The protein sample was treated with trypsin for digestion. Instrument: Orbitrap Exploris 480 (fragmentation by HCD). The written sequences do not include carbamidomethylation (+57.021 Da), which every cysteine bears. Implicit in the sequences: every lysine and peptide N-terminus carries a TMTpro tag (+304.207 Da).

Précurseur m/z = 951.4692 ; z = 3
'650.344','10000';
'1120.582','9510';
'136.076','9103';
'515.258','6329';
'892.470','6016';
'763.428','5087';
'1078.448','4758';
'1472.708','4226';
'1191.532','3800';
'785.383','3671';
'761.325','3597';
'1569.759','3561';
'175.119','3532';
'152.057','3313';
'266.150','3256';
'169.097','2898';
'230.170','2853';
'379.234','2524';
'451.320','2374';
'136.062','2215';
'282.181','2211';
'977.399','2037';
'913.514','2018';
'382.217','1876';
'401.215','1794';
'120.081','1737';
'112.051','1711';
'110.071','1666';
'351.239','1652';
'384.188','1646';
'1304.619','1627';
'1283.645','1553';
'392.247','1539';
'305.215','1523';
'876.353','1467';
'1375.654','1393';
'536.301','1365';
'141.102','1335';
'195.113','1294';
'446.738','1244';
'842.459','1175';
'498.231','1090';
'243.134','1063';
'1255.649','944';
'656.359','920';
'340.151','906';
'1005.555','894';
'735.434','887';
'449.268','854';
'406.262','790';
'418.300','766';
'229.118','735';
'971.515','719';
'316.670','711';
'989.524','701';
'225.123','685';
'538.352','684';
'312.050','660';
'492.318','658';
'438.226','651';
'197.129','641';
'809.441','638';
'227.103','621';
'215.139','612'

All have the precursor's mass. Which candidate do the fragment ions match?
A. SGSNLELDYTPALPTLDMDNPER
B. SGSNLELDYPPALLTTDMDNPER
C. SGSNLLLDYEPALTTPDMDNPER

Choice B (SGSNLELDYPPALLTTDMDNPER).

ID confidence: firm
Explained peaks:
650.344: b4
1120.582: b8
136.076: imm Y
515.258: y4
892.470: b6
763.428: b5
1078.448: y9
1472.708: y13
1191.532: y10
785.383: y14 2+
761.325: y6
1569.759: y14
175.119: y1
266.150: internal PPA
169.097: internal PA
379.234: internal PPAL
282.181: internal PAL
977.399: y8
401.215: y3
384.188: y3-NH3
1304.619: y11
1283.645: b9
392.247: b1
305.215: intact tag
876.353: y7
1375.654: y12
536.301: b3
141.102: internal PA-CO
195.113: internal PP
498.231: y4-NH3
243.134: internal LE
1255.649: a9
1005.555: b7
735.434: a5
449.268: b2
229.118: internal LD
225.123: internal LE-H2O
492.318: internal PPALL
197.129: internal LT-H2O
227.103: internal PE
215.139: internal LT